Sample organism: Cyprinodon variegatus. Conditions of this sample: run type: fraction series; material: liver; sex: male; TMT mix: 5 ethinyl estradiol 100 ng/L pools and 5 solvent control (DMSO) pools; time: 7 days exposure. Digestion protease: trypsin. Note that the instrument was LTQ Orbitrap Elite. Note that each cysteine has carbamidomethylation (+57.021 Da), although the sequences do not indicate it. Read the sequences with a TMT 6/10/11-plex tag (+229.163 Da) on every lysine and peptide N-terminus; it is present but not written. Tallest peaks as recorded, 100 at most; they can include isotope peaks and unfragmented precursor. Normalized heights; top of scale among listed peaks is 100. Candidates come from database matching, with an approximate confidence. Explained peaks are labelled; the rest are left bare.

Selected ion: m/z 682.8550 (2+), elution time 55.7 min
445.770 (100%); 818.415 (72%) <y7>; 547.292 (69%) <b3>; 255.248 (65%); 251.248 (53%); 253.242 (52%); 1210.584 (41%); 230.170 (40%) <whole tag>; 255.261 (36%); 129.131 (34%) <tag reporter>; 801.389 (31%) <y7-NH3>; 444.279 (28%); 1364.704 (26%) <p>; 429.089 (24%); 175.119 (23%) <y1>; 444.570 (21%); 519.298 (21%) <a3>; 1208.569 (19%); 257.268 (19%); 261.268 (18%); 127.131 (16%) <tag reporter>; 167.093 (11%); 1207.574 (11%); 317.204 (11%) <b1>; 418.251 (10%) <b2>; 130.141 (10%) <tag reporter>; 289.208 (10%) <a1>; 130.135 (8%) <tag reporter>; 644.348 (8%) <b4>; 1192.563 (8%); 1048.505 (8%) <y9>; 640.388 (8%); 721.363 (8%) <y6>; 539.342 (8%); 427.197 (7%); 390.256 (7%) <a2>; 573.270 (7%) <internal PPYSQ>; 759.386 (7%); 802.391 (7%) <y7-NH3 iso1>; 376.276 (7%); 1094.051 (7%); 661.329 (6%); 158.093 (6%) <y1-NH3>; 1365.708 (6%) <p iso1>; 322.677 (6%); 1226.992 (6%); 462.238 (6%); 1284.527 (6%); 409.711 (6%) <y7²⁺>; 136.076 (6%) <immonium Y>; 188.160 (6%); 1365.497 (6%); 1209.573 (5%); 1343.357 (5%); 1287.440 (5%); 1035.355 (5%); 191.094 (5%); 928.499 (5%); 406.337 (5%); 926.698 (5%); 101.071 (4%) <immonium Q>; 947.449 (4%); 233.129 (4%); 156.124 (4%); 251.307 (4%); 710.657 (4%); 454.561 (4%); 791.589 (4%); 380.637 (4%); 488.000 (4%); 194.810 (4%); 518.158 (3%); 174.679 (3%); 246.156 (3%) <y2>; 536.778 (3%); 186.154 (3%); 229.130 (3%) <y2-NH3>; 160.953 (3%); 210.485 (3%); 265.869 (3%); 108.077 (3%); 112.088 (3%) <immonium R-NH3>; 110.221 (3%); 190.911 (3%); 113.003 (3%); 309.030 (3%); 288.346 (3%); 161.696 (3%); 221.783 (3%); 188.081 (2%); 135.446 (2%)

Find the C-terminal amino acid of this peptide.
Arginine (R)

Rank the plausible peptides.
STEPPYSQAR
Probability: 99%

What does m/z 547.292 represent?
That peak, m/z 547.292, is b3: the first 3 residues (STE), charge 1+.

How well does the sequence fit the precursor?
By calculation the m/z is 682.8540, which means an error of +1.4 ppm.

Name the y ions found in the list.
y1, y2, y6, y7 and y9.

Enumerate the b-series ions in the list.
b1, b2, b3 and b4.